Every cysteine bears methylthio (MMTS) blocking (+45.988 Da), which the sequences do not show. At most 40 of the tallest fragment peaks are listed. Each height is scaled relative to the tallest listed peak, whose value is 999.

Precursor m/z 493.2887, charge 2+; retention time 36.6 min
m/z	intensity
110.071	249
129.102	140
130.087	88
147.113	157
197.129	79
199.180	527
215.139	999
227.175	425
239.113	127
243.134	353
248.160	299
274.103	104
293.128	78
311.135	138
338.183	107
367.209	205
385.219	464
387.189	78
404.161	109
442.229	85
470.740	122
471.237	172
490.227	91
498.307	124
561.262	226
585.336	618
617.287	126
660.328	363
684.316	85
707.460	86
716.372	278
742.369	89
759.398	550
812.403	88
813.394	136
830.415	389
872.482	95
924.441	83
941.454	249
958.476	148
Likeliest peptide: ILVVADNNK
Estimated confidence: very high, 99%
PTMs: none
Precursor error: +2.5 ppm
Intensity explained: 31%
Bonds covered: 6 of 8
From protein: Plastin 1 (Pls1, A0A0G2QC04)
Neutral mass: 984.563 Da
Ions assigned: 129.102 (y1-H2O), 130.087 (y1-NH3), 147.113 (y1), 199.180 (a2), 227.175 (b2), 490.227 (y4), 561.262 (y5), 660.328 (y6), 742.369 (y7-NH3), 759.398 (y7), 872.482 (y8)
Probable second peptide in the scan: LESGMQNMSIHTK, charge 3, m/z 492.57; its peaks: 243.134 (b2), 248.160 (y2), 385.219 (y3), 387.189 (b4), 585.336 (y5), 716.372 (y6), 830.415 (y7), 958.476 (y8)

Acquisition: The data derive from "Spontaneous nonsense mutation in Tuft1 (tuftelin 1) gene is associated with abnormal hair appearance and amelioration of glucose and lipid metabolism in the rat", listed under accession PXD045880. Source organism: Rattus norvegicus. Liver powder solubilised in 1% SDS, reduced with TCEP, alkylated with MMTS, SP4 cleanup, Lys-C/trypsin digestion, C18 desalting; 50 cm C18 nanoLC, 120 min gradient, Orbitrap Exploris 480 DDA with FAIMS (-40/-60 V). Sample conditions: strain: BXH6 recombinant inbred; material: liver; genotype: Tuft1 nonsense mutant. Protein cleavage by trypsin. Note that the data were acquired on Orbitrap Exploris 480 with HCD fragmentation.